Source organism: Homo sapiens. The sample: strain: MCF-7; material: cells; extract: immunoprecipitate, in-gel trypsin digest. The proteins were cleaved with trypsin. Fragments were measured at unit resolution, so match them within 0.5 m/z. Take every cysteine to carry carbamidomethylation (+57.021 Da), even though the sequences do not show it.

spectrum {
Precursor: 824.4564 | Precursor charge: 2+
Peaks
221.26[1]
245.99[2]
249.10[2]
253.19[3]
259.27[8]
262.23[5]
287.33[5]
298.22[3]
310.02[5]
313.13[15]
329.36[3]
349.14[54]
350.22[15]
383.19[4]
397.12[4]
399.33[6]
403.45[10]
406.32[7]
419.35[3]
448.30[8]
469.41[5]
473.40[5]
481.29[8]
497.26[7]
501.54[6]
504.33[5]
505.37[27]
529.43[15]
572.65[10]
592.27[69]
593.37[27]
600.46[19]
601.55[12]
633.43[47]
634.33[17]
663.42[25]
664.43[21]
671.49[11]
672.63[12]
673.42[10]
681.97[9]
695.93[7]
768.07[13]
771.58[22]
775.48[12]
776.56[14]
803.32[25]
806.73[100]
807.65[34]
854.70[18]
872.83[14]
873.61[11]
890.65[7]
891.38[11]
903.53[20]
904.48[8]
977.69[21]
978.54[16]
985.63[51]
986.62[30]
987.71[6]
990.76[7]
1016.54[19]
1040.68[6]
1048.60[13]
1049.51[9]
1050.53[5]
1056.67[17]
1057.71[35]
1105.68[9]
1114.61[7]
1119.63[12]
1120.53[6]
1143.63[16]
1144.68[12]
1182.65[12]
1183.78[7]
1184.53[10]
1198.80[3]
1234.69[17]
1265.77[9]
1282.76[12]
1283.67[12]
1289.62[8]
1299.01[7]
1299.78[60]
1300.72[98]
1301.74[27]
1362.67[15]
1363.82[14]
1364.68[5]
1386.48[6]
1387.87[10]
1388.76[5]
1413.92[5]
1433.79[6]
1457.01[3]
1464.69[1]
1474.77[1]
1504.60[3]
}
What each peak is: b(13) at 1299.78 | y(3) at 349.14 | y(3) M+1 at 350.22 | y(7) at 776.56 | b(8) at 775.48 | b(13)-NH3 M+1 at 1283.67 | b(12)-H2O at 1182.65 | b(13)-NH3 at 1282.76 | y(4) at 448.30 | y(2) at 262.23
Sequence: VTVIFAGSPNITVSSR (40%)
Observed mass: 1646.898 Da